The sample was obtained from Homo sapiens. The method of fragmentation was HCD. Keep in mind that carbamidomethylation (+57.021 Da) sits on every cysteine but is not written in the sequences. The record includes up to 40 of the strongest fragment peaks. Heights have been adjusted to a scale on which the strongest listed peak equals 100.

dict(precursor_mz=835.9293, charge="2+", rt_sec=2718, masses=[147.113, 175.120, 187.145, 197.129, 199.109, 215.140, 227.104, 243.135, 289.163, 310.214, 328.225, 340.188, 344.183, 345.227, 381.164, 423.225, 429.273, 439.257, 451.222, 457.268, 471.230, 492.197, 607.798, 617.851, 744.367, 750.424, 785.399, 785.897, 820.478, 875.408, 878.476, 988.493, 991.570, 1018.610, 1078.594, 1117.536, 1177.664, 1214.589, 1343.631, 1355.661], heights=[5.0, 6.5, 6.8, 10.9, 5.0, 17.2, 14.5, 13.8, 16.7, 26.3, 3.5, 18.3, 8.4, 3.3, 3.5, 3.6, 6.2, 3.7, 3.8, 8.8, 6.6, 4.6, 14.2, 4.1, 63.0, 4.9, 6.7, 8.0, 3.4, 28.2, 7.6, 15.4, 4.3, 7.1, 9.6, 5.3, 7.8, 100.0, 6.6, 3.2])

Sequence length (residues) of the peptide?
It has 15 residues.

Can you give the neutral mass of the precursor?
It comes to 1669.844 Da, via (m/z − 1.00728) × 2.

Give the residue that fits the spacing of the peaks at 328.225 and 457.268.
The gap amounts to 129.043; the matching residue is glutamate (E) at residue mass 129.043.

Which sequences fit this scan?
1. LTLEPEIMPAATDNR, 99%

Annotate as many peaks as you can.
y11+ 1214.589, y7+ 744.367, y8+ 875.408, b3-H2O+ 310.214, internal LEP 340.188, b2+ 215.140, y2+ 289.163, y9+ 988.493, internal EP 227.104, y11++ 607.798, internal LE 243.135, b2-H2O+ 197.129, b4+ 457.268, internal TLE 344.183, a2+ 187.145, internal PEIM 471.230, y12+ 1343.631, y1+ 175.120, a4+ 429.273, y10+ 1117.536, internal EP-CO 199.109, b4-H2O+ 439.257, b3+ 328.225

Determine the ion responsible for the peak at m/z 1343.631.
m/z 1343.631 is due to y12+, that is, the last 12 residues (EPEIMPAATDNR), charge 1+.

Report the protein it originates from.
Aminoacylase-1 (ACY1, Q03154), residues 336 to 350.